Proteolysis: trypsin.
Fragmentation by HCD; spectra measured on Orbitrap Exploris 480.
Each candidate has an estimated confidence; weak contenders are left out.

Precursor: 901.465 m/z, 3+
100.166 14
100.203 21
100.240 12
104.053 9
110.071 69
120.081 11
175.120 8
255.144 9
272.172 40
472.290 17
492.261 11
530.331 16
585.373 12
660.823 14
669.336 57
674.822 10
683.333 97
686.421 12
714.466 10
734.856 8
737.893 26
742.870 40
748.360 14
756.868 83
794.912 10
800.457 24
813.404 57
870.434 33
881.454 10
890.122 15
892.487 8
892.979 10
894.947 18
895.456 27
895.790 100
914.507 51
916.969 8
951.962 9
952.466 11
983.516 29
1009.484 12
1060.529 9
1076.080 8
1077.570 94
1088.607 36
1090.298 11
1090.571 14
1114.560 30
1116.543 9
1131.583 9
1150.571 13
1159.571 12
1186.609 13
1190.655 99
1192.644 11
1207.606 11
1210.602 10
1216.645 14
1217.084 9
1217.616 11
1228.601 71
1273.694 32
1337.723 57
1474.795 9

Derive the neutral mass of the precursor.
2701.373 Da, the result of (m/z minus 1.00728) times 3.

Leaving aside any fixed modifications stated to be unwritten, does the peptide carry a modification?
The answer is no.

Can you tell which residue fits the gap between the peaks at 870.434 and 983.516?
The distance between the peaks is 113.082, which fits the residue mass of leucine or isoleucine (L/I), 113.084.

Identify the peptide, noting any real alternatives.
#1 LRDENLELMNHFLYNNTLSIPR (prob. 0.99)

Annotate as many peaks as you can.
175.120 is y(1), 272.172 is y(2), 472.290 is y(4), 585.373 is y(5), 686.421 is y(6), 800.457 is y(7), 914.507 is y(8), 1077.570 is y(9), 1190.655 is y(10), 1337.723 is y(11), 1474.795 is y(12), 737.893 is y(12)²⁺, 794.912 is y(13)²⁺, 916.969 is y(15)²⁺, 1217.084 is y(20)²⁺, 870.434 is b(7), 983.516 is b(8), 492.261 is b(8)²⁺, 1114.560 is b(9), 1228.601 is b(10), 683.333 is b(11)²⁺, 756.868 is b(12)²⁺, 813.404 is b(13)²⁺, 894.947 is b(14)²⁺, 951.962 is b(15)²⁺, 1159.571 is b(19)²⁺, 255.144 is y(2)-NH3, 1210.602 is b(10)-H2O, 674.822 is b(11)-NH3²⁺, 748.360 is b(12)-NH3²⁺, 1150.571 is b(19)-H2O²⁺, 1207.606 is b(20)-NH3²⁺, 895.456 is prec-H2O³⁺, 895.790 is prec-NH3³⁺, 104.053 is imm. M, 110.071 is imm. H, 120.081 is imm. F, 952.466 is b(15)²⁺ 13C

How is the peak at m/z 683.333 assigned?
m/z 683.333 is identified as b(11)²⁺, representing the first 11 residues (LRDENLELMNH), charge 2+.

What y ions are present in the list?
y1, y2, y4, y5, y6, y7, y8, y9, y10, y11, y12, y13, y15 and y20.

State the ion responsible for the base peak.
The ion observed at m/z 895.790 is prec-NH3³⁺. It represents the whole peptide after loss of ammonia.